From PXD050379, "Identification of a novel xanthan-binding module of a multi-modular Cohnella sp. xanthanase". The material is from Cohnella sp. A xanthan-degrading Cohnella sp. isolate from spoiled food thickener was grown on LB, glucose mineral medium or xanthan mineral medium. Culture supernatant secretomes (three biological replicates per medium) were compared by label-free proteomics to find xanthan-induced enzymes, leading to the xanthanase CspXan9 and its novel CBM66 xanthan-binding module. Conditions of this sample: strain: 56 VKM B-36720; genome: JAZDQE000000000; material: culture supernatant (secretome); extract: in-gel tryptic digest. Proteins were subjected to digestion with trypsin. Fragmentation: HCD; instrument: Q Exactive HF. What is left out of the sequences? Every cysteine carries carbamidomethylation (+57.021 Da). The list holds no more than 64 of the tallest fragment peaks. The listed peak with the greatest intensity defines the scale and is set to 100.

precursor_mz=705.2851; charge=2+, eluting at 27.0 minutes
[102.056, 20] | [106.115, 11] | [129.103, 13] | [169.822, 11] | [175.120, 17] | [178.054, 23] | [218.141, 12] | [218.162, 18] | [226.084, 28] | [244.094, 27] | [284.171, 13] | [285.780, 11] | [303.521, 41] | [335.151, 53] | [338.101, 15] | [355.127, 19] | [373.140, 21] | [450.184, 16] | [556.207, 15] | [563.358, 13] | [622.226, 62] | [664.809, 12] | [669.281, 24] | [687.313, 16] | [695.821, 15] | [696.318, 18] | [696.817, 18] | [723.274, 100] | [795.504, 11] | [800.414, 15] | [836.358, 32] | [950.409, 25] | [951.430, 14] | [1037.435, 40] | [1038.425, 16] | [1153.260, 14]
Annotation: [(175.120, "y1"), (335.151, "y2"), (450.184, "y3"), (622.226, "y5"), (723.274, "y6"), (836.358, "y7"), (950.409, "y8"), (1037.435, "y9"), (244.094, "b2"), (373.140, "b3"), (226.084, "b2-H2O"), (355.127, "b3-H2O"), (556.207, "b5-H2O"), (669.281, "b6-H2O"), (102.056, "a1")]
Matches:
  ENESNLTGDDCR - high, 99%
Elemental formula: C52H84N18O26S; Calculated mass: 1408.5525 Da; Error: +2.2 ppm; Backbone bonds with an ion: 9 of 11; Source protein: DNA gyrase subunit B (gyrB, A0ABT6TT34); Residues whose order the peaks leave open: E1-N2, G8-D9